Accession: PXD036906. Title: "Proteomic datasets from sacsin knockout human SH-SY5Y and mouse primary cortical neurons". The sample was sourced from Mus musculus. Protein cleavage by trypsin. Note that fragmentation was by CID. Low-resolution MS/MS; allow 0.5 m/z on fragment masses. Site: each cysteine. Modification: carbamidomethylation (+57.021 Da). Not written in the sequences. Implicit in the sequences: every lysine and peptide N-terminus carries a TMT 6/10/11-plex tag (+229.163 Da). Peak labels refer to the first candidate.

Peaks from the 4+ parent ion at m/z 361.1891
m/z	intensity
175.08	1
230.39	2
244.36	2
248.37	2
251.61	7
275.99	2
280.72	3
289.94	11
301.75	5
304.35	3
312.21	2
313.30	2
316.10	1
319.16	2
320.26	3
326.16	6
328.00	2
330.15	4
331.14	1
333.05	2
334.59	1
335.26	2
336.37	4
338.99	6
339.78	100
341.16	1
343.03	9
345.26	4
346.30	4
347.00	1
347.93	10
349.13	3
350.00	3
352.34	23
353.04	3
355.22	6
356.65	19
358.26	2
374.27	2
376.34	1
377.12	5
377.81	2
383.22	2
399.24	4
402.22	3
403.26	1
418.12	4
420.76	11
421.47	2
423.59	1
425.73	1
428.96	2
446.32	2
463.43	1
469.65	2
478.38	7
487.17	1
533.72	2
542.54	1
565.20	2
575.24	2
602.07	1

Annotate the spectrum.
420.76 is y7 2+, 478.38 is y8 2+, 339.78 is y5-H2O 2+

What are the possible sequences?
- QEDSGLRDHR: firm

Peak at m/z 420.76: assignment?
The identity of the m/z 420.76 peak is y7 2+: the last 7 residues (SGLRDHR), charge 2+.